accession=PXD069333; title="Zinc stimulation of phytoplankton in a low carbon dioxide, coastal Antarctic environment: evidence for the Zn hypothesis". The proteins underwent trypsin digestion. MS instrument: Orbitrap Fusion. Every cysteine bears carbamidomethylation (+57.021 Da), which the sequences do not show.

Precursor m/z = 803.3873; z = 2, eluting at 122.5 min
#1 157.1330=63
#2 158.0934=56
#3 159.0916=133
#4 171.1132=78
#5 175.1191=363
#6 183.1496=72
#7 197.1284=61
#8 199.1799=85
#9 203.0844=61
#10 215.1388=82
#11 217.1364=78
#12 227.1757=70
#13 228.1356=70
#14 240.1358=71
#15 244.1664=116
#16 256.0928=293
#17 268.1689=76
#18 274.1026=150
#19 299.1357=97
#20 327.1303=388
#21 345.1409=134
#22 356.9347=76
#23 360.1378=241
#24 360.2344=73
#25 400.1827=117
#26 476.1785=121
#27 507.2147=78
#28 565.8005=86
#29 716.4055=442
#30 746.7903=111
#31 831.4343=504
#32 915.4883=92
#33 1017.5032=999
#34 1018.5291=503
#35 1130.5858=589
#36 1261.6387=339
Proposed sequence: DGTAMLWDLNEGKR
Confidence: secure
Precursor error: -1.0 ppm | Intensity explained: 69% | Order not shown by the fragments: D1-T3, L9-E11, G12-K13
Annotated peaks:
#1 157.1330=63 none
#2 158.0934=56 y1-NH3
#3 159.0916=133 imm(W)
#4 171.1132=78 none
#5 175.1191=363 y1
#6 183.1496=72 none
#7 197.1284=61 none
#8 199.1799=85 none
#9 203.0844=61 internal AM
#10 215.1388=82 none
#11 217.1364=78 none
#12 227.1757=70 none
#13 228.1356=70 internal LN
#14 240.1358=71 none
#15 244.1664=116 none
#16 256.0928=293 b3-H2O
#17 268.1689=76 none
#18 274.1026=150 b3
#19 299.1357=97 none
#20 327.1303=388 b4-H2O
#21 345.1409=134 b4
#22 356.9347=76 none
#23 360.1378=241 none
#24 360.2344=73 y3
#25 400.1827=117 none
#26 476.1785=121 b5
#27 507.2147=78 none
#28 565.8005=86 y9++
#29 716.4055=442 y6
#30 746.7903=111 none
#31 831.4343=504 y7
#32 915.4883=92 none
#33 1017.5032=999 y8
#34 1018.5291=503 none
#35 1130.5858=589 y9
#36 1261.6387=339 y10